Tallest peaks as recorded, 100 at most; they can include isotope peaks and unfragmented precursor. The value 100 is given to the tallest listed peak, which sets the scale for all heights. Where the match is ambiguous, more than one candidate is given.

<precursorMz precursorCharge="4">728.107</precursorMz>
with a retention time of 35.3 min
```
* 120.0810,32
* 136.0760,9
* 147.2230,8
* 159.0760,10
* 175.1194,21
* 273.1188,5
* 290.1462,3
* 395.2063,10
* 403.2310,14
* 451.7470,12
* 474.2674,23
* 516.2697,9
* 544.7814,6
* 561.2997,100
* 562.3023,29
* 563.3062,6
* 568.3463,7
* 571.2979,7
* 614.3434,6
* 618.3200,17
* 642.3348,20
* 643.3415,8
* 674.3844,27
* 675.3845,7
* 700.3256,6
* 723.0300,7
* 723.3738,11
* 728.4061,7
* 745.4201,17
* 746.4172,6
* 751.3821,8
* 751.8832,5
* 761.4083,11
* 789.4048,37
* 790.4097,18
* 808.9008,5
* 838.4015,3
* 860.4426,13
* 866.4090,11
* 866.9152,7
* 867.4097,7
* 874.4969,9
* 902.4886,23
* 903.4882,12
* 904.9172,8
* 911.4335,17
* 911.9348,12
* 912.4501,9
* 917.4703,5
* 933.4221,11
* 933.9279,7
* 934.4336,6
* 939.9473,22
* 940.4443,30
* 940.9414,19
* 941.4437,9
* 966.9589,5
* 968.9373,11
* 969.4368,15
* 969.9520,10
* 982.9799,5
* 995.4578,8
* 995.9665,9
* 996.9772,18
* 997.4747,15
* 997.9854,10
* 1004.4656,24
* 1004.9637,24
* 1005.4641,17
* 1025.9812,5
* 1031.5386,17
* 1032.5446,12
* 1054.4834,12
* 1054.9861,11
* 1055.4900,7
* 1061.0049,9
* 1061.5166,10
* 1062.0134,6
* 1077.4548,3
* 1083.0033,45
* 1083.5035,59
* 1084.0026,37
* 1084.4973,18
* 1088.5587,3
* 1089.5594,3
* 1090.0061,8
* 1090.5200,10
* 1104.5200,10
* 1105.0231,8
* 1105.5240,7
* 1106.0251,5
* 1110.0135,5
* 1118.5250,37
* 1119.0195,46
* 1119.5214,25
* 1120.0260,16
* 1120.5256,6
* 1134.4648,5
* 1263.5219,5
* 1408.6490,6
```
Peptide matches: {"RPPGYAFLEFDDERDALD[Carbamidomethyl]AISALDR": "strong"}
Modifications: carbamidomethylation on D18
Calculated monoisotopic mass: 2908.3992 Da
Share of listed intensity explained: 77%
Bond coverage: 18 of 24
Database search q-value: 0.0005
Observed mass: 2908.399 Da
Order taken from the database: R1-Y5, E13-D15
Fragment matches:
| m/z | ion |
|---|---|
| 561.2997 | y5 |
| 1083.5035 | b18++ M+1 |
| 1119.0195 | b19++ M+1 |
| 1083.0033 | b18++ |
| 1084.0026 | b18++ M+2 |
| 1118.5250 | b19++ |
| 789.4048 | b7 |
| 120.0810 | immonium F |
| 940.4443 | b16++ |
| 562.3023 | y5 M+1 |
| 674.3844 | y6 |
| 1119.5214 | b19++ M+2 |
| 1004.4656 | y17++ |
| 1004.9637 | y17++ M+1 |
| 902.4886 | b8 |
| 474.2674 | y4 |
| 939.9473 | y16++ |
| 175.1194 | y1 |
| 642.3348 | b6 |
| 940.9414 | b16++ M+1 |
| 790.4097 | b7 M+1 |
| 996.9772 | b17++ |
| 1084.4973 | b18++ M+3 |
| 745.4201 | y7 |
| 1005.4641 | y17++ M+2 |
| 1031.5386 | b9 |
| 1120.0260 | b19++ M+3 |
| 997.4747 | b17++ M+1 |
| 403.2310 | y3 |
| 1032.5446 | b9 M+1 |
| 903.4882 | b8 M+1 |
| 451.7470 | b8++ |
| 761.4083 | a7 |
| 866.4090 | y15++ |
| 159.0760 | internal-SA |
| 395.2063 | b7++ |
| 136.0760 | immonium Y |
| 941.4437 | b16++ M+2 |
| 995.9665 | y17-H2O++ M+1 |
| 1061.0049 | y18++ |
| 874.4969 | a8 |
| 516.2697 | b9++ |
| 643.3415 | b6 M+1 |
| 904.9172 | b15++ |
| 751.3821 | y13++ |
| 995.4578 | y17-H2O++ |
| 866.9152 | y15++ M+1 |
| 675.3845 | y6 M+1 |
| 867.4097 | y15++ M+2 |
| 571.2979 | b5 |
| 746.4172 | y7 M+1 |
| 563.3062 | y5 M+2 |
| 614.3434 | a6 |
| 1408.6490 | b12 |
| 917.4703 | y8 |
| 1110.0135 | b19-NH3++ |
| 273.1188 | y2-NH3 |
| 751.8832 | y13++ M+1 |
| 808.9008 | y14++ |
| 290.1462 | y2 |
| 838.4015 | b14-H2O++ |

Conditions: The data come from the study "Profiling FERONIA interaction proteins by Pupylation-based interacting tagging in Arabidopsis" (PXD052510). The biological source of the sample is Arabidopsis thaliana. Conditions of this sample: strain: Col-0; extract: anti-FLAG immunoprecipitation of pupylated proteins. Digested with trypsin. The spectra come from Orbitrap Fusion Lumos, and fragmentation was by HCD.